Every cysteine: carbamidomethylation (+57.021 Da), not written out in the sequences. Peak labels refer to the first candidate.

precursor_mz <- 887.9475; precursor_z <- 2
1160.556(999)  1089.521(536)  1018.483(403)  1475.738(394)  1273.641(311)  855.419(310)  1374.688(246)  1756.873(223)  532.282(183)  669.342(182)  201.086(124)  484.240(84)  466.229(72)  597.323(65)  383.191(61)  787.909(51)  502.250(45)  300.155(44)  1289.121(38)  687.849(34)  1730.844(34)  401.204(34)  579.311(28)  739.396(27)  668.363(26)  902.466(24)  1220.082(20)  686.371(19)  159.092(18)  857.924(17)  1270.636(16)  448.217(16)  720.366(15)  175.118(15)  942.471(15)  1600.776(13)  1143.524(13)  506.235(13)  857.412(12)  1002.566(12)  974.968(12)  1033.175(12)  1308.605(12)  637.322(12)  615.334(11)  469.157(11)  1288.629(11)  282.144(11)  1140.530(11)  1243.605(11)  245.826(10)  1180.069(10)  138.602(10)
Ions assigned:
175.12,y(1)
532.28,y(5)
669.34,y(6)
855.42,y(7)
1018.48,y(8)
1089.52,y(9)
1160.56,y(10)
1273.64,y(11)
637.32,y(11)^2
1374.69,y(12)
687.85,y(12)^2
1475.74,y(13)
787.91,y(14)^2
201.09,b(2)
300.16,b(3)
401.20,b(4)
502.25,b(5)
615.33,b(6)
686.37,b(7)
1243.61,b(11)
1600.78,b(15)
1143.52,y(10)-17
282.14,b(3)-18
383.19,b(4)-18
484.24,b(5)-18
597.32,b(6)-18
668.36,b(7)-18
739.40,b(8)-18
902.47,b(9)-18
159.09,Imm-W
Possible identities:
1. EAVTTIAAYWHGTQAR: 99%
Formula: C79H119N23O24
Monoisotopic mass: 1773.8798 Da
Matched intensity: 87%
Bonds covered: 11 of 15
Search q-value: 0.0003
Protein: Unconventional myosin-Ib (MYO1B, O43795)
Protein positions: 781-796
Observed mass: 1773.880 Da

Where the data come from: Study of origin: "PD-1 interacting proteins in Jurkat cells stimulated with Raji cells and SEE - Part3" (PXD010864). The material is from Homo sapiens. Recorded for this sample: strain: Jurkat T cells with Raji B cells; material: cell lysate; extract: Strep-Tactin affinity purification of PD-1 complexes. For digestion, trypsin was used. The experiment used Orbitrap Fusion Lumos as its mass spectrometer. Fragments with a clear isotope pattern were recalculated as singly charged ions.